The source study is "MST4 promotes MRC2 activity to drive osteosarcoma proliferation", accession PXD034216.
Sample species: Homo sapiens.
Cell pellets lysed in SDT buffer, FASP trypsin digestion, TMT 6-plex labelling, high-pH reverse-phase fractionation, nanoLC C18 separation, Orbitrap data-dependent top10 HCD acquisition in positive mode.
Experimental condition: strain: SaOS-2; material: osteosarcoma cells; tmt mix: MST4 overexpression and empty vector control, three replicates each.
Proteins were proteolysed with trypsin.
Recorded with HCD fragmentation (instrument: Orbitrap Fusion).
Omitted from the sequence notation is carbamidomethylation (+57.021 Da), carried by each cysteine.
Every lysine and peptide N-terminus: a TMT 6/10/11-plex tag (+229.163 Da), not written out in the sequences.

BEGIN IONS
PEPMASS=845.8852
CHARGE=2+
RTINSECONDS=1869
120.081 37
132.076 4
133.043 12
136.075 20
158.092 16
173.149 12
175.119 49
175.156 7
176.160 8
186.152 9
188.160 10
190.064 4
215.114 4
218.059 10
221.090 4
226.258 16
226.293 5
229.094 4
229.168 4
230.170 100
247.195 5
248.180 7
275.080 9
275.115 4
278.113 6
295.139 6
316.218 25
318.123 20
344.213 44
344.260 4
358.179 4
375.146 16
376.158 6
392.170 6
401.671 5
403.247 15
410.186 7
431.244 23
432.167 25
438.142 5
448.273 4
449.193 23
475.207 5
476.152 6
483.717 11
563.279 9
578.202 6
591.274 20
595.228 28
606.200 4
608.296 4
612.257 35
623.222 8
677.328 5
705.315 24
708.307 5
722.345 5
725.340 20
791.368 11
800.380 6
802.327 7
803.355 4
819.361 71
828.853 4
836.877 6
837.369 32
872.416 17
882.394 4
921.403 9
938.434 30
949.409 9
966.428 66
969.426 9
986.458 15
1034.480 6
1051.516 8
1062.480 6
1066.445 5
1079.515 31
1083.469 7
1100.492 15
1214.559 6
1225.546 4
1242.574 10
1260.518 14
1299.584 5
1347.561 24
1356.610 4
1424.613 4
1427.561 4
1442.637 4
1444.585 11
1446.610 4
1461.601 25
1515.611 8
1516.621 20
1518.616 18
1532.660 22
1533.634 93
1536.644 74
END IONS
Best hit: NSCNNFIYGGCR
P(correct): 99%
Elemental formula: C67[13C]4H108N21[15N]O22S2 | Theoretical neutral mass: 1689.7554 Da | Bond coverage: 11 of 11 | Species: Homo sapiens | Neutral mass: 1689.756 Da | Order not shown by the fragments: none
Identified fragments: 175.119 (y1), 392.170 (y3), 449.193 (y4), 612.257 (y5), 725.340 (y6), 872.416 (y7), 986.458 (y8), 1100.492 (y9), 1260.518 (y10), 1347.561 (y11), 344.213 (b1), 431.244 (b2), 591.274 (b3), 705.315 (b4), 819.361 (b5), 966.428 (b6), 1079.515 (b7), 1242.574 (b8), 1299.584 (b9), 1356.610 (b10), 158.092 (y1-17), 318.123 (y2-17), 375.146 (y3-17), 432.167 (y4-17), 595.228 (y5-17), 708.307 (y6-17), 969.426 (y8-17), 1083.469 (y9-17), 802.327 (b5-17), 949.409 (b6-17), 1062.480 (b7-17), 1225.546 (b8-17), 316.218 (a1), 403.247 (a2), 563.279 (a3), 791.368 (a5), 938.434 (a6), 1051.516 (a7), 836.877 (prec-18(2+)), 837.369 (prec-17(2+)), 190.064 (internal GC-28), 218.059 (internal GC), 221.090 (internal YG), 229.094 (internal NN), 275.080 (internal CN), 278.113 (internal YGG), 376.158 (internal NNF), 438.142 (internal YGGC), 476.152 (internal SCNN), 120.081 (imm F), 133.043 (imm C(cam)), 136.075 (imm Y), 230.170 (cleaved tag)